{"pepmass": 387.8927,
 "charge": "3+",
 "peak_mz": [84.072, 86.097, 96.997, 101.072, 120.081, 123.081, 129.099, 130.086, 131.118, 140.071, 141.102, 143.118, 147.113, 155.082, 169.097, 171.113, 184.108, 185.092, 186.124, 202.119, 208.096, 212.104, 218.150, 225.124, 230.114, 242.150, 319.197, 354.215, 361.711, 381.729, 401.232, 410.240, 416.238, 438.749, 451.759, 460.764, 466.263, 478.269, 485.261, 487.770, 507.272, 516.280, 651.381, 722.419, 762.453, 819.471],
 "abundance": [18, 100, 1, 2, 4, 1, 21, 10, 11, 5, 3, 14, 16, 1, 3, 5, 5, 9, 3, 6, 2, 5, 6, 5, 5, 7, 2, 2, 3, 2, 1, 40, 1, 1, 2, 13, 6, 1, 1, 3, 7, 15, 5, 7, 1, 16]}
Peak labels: y1+ (147.113), y2+ (218.150), y3+ (319.197), y4+ (466.263), y5+ (651.381), y6+ (722.419), y6++ (361.711), y7+ (819.471), y7++ (410.240), y8++ (460.764), b2+ (242.150), y1-NH3+ (130.086), y7-H2O++ (401.232), y8-H2O++ (451.759), y9-NH3++ (516.280), b2-NH3+ (225.124), int. PA-CO (141.102), int. PA (169.097), int. QT-CO (202.119), int. QT-H2O (212.104), int. QT (230.114), int. PAK[+57.0215] (354.215), imm(L/I) (86.097), imm(Q) (101.072), imm(F) (120.081)
Best match: IQTPAK[+57.0215]FTAK, probability 90%
PTMs: carbamidomethylation on K6
Intensity explained: 71%
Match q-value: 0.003
Precursor neutral mass: 1160.656 Da
Stretches of unproven order: I1-Q2

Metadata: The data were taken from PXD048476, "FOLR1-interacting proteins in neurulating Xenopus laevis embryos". The specimen is from Xenopus laevis. Proteins were cut into peptides with trypsin. Instrument for these spectra: Q Exactive.